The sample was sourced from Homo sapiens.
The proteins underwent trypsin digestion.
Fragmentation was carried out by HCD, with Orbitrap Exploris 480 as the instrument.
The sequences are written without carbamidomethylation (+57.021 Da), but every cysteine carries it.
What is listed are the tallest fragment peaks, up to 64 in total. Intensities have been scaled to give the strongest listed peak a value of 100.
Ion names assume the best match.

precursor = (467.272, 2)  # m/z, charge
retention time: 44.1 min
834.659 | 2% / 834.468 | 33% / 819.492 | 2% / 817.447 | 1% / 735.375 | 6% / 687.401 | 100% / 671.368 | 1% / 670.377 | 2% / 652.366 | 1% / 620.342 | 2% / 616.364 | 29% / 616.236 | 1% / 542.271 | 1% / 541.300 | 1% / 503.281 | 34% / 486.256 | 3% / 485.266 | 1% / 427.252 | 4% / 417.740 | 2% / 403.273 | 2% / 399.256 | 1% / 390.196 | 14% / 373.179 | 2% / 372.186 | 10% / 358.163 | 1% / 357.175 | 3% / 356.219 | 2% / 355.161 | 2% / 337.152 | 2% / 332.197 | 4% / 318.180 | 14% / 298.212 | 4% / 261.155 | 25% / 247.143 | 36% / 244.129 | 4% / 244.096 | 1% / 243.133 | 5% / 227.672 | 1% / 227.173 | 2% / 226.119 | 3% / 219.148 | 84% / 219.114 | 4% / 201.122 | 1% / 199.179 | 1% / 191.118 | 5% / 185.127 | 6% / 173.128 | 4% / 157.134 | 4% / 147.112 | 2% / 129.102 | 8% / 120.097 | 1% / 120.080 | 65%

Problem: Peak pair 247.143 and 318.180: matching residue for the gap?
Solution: That is a gap of 71.037, so it matches alanine (A) (residue mass 71.037).

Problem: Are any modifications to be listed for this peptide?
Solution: No, none.

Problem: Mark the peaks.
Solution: 147.112 -> y1, 261.155 -> y2, 390.196 -> y3, 503.281 -> y4, 616.364 -> y5, 687.401 -> y6, 834.468 -> y7, 417.740 -> y7 2+, 247.143 -> b2, 318.180 -> b3, 129.102 -> y1-H2O, 244.129 -> y2-NH3, 372.186 -> y3-H2O, 485.266 -> y4-H2O, 486.256 -> y4-NH3, 670.377 -> y6-NH3, 817.447 -> y7-NH3, 219.148 -> a2, 157.134 -> int AI-CO, 185.127 -> int AI, 191.118 -> int FA-CO, 199.179 -> int IL-CO, 219.114 -> int FA, 227.173 -> int IL, 243.133 -> int LE, 298.212 -> int AIL, 332.197 -> int FAI, 356.219 -> int ILE, 357.175 -> int LEN, 427.252 -> int AILE, 120.080 -> immonium F

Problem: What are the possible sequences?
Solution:
  VFAILENK (0.99)

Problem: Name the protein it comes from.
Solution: Tenascin (TNC, P24821), residues 692 to 699.

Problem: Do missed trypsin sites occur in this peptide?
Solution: No missed sites.

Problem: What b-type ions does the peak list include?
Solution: b2 and b3.

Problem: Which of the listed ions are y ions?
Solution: y1, y2, y3, y4, y5, y6 and y7.